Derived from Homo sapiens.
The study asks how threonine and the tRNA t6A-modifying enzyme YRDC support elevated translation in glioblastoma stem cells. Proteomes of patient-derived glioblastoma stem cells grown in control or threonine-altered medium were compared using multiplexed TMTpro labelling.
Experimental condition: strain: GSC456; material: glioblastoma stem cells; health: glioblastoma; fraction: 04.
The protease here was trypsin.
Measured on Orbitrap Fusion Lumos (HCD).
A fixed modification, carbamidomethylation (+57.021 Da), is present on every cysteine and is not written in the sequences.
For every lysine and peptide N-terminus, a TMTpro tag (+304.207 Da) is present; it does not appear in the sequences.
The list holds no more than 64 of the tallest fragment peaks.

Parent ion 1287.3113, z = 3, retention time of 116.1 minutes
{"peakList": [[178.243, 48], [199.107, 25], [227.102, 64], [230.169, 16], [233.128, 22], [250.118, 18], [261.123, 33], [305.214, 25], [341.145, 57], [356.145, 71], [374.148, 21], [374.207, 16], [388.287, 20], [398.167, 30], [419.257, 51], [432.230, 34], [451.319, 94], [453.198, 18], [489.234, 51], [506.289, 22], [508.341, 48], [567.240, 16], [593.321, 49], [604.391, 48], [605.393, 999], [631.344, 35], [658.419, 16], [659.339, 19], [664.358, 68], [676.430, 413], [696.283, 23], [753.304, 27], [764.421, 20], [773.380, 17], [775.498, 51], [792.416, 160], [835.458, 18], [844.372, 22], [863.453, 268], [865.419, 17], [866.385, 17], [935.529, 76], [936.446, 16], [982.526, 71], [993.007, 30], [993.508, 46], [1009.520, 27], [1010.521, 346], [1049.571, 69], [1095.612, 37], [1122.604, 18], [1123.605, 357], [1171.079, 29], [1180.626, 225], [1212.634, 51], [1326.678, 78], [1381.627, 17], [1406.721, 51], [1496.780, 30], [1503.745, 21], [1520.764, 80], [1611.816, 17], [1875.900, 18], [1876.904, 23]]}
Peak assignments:
199.107  internal PE-CO
227.102  internal PE
233.128  internal PY-CO
261.123  internal PY
305.214  tag ion
341.145  internal PEN
356.145  internal PEE
374.148  internal NCV
374.207  internal PYL
398.167  internal GPEN
419.257  b1
451.319  y1
453.198  internal PEEP
489.234  internal PYLD
506.289  b2
508.341  y2
567.240  internal PENPE
593.321  b3
605.393  y3
658.419  y4-H2O
659.339  internal PYLDGI
664.358  b4
676.430  y4
696.283  internal PENPEE
764.421  a5
775.498  y5
792.416  b5
835.458  a6
863.453  b6
935.529  y6
982.526  a7
993.007  y15^2
993.508  y15^2 isotope
1010.521  b7
1049.571  y7
1095.612  a8
1123.605  b8
1180.626  b9
1212.634  y8
1326.678  y9
1406.721  b11
1496.780  y11
1503.745  b12-NH3
1520.764  b12
1611.816  y12
1875.900  b15
1876.904  b15 isotope
Ranking:
- NSSAQAFLGPENPEEPYLDGINYNCVAPGK [0.99]
Molecular formula: C158[13C]14H261N39[15N]4O55S
Theoretical neutral mass: 3858.9020 Da
Mass error: +2.6 ppm
Matched intensity: 91%
Protein's organism: Homo sapiens
Measured neutral mass: 3858.912 Da
Order taken from the database: P10-E11, P13-E15, P16-L18, G20-I21